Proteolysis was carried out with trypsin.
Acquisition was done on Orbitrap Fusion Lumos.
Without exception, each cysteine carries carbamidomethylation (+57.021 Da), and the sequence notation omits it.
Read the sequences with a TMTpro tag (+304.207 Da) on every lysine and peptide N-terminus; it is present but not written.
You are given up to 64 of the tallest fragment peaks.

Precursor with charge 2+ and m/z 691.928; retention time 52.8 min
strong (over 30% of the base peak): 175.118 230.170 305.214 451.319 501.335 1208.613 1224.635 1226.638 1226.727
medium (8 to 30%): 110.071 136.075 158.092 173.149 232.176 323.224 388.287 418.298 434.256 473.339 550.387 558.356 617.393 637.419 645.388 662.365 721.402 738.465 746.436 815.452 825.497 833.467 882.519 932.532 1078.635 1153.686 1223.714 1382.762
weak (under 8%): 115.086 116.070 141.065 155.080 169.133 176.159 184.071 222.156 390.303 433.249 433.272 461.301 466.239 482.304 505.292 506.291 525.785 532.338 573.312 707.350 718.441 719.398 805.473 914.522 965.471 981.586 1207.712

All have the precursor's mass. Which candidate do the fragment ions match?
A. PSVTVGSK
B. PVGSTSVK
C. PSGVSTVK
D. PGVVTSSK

PVGSTSVK, candidate B. b and y ions matched in the spectrum: 3 for A, 13 for B, 7 for C and 5 for D.

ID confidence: high, 99%
Annotation:
ion	m/z
cleaved tag	305.214
y6-NH3^2+	433.249
y1	451.319
a2	473.339
b2	501.335
y2	550.387
b3	558.356
a4	617.393
y3	637.419
b4	645.388
a5	718.441
y4	738.465
b5	746.436
a6	805.473
b6-H2O	815.452
y5	825.497
b6	833.467
y6	882.519
b7-H2O	914.522
b7	932.532
y7	981.586